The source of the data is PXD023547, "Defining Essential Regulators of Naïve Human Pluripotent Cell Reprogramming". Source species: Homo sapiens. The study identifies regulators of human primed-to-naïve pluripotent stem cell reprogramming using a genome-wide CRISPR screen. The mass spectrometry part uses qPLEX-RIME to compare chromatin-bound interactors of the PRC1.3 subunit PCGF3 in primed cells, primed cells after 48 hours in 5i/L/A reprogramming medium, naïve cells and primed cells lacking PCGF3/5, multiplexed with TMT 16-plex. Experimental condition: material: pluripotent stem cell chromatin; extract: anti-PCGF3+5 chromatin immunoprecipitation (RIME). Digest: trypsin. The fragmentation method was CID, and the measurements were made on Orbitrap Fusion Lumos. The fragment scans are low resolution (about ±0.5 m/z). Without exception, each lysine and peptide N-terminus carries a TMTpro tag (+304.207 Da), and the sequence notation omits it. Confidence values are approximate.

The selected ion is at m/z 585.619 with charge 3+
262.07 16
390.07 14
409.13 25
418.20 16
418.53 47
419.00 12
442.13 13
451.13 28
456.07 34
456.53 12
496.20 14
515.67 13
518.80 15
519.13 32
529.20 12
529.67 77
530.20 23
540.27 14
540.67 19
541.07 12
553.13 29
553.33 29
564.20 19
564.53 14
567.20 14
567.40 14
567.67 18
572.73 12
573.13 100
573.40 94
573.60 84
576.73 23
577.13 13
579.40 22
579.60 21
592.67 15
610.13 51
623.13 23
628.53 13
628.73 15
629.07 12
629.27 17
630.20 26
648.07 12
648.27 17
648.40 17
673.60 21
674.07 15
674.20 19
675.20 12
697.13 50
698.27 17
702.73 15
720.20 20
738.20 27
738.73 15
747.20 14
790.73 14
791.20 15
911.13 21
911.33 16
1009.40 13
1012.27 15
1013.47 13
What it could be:
1. GGGFSSGGFSGGSFSR [high, 99%]
Elemental formula: C70[13C]7H112N20[15N]2O25 | Intensity explained: 37% | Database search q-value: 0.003 | Protein match: Keratin, type I cytoskeletal 10 (KRT10, P13645) | Position in protein: 44-59 | Protein's organism: Homo sapiens | Precursor neutral mass: 1753.835 Da | Termini: one end was not made by the enzyme | Order not fixed by the main ion series: G1-F4, S5-G7
Annotated peaks:
262.07 16 y2
390.07 14 unassigned
409.13 25 y3
418.20 16 unassigned
418.53 47 unassigned
419.00 12 unassigned
442.13 13 unassigned
451.13 28 y9(2+)
456.07 34 b8(2+)
456.53 12 unassigned
496.20 14 y4
515.67 13 unassigned
518.80 15 unassigned
519.13 32 unassigned
529.20 12 unassigned
529.67 77 b9(2+)
530.20 23 unassigned
540.27 14 unassigned
540.67 19 unassigned
541.07 12 unassigned
553.13 29 y5
553.33 29 unassigned
564.20 19 unassigned
564.53 14 unassigned
567.20 14 unassigned
567.40 14 unassigned
567.67 18 unassigned
572.73 12 unassigned
573.13 100 b10(2+)
573.40 94 unassigned
573.60 84 unassigned
576.73 23 unassigned
577.13 13 unassigned
579.40 22 unassigned
579.60 21 parent-H2O(3+)
592.67 15 unassigned
610.13 51 y6
623.13 23 b4
628.53 13 unassigned
628.73 15 unassigned
629.07 12 unassigned
629.27 17 unassigned
630.20 26 b12(2+)
648.07 12 unassigned
648.27 17 unassigned
648.40 17 unassigned
673.60 21 b13(2+)
674.07 15 unassigned
674.20 19 unassigned
675.20 12 unassigned
697.13 50 y7 or y15(2+)
698.27 17 unassigned
702.73 15 unassigned
720.20 20 unassigned
738.20 27 unassigned
738.73 15 unassigned
747.20 14 b14(2+)
790.73 14 b15(2+)
791.20 15 unassigned
911.13 21 unassigned
911.33 16 b8
1009.40 13 unassigned
1012.27 15 unassigned
1013.47 13 unassigned